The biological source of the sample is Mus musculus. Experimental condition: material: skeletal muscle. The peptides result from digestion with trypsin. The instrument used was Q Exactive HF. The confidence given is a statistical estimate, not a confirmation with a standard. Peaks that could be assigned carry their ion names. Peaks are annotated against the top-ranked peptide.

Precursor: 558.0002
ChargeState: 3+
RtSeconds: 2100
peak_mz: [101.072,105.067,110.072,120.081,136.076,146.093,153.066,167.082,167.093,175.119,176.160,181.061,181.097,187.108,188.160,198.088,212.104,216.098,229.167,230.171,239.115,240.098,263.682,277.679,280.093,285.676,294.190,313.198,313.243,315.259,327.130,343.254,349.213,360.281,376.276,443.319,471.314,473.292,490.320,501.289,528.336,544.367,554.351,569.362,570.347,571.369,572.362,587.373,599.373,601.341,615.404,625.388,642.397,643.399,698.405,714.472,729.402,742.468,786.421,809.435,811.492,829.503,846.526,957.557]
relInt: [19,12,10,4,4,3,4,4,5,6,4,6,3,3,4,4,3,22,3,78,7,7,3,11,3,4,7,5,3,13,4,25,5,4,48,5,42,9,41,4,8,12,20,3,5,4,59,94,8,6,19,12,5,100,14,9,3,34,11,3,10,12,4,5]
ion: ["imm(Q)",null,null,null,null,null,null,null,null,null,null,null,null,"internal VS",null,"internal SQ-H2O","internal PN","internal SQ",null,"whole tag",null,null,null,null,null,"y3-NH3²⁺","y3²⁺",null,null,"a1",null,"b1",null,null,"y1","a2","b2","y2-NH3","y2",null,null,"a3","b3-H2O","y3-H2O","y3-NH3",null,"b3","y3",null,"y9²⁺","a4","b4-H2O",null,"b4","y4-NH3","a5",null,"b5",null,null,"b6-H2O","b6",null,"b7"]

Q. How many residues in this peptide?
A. The peptide is 11 residues long.

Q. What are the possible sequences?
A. [+229.1629]-LQTAVSQQPNK[+229.1629]
Reliability: 0.99

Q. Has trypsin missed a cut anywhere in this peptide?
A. The peptide contains none.